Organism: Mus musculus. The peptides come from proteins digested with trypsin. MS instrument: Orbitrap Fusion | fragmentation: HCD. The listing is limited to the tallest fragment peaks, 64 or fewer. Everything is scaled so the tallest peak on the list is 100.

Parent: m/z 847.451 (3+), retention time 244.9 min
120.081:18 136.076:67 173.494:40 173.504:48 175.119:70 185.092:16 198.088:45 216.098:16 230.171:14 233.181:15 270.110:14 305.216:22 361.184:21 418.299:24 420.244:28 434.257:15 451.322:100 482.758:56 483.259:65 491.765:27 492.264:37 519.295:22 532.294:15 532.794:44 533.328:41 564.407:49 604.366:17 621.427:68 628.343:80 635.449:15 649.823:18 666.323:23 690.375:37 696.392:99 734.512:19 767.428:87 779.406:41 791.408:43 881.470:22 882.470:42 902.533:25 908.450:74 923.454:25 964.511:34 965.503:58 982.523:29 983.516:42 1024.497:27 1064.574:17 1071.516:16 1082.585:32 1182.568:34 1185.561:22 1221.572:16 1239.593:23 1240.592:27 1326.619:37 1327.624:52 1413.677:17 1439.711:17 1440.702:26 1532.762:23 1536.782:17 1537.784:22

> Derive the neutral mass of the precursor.
Evaluating 3 × (m/z − 1.00728) gives 2539.331 Da.

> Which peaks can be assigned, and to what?
y1 +K[TMTpro] 451.322, y2 +L 564.407, y3 +G 621.427, y4 +L 734.512, y12^2+ 881.470, b4 666.323, b5 +L 779.406, b6 +E 908.450, b7 +Y 1071.516, b8 +N 1185.561, b10 +LD 1413.677, imm. Y 136.076, whole tag 305.216

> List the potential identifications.
[TMTpro]-GSC[Carbamidomethyl]GLEYNLDYTELGLK[TMTpro]
Reliability: 90%
Next best: n/a

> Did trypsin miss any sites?
Missed sites: 0.

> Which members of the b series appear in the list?
b4, b5, b6, b7, b8 and b10.

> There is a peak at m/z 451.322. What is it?
m/z 451.322 = y1; the last residue (K), charge 1+.

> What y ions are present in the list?
y1, y2, y3, y4 and y12.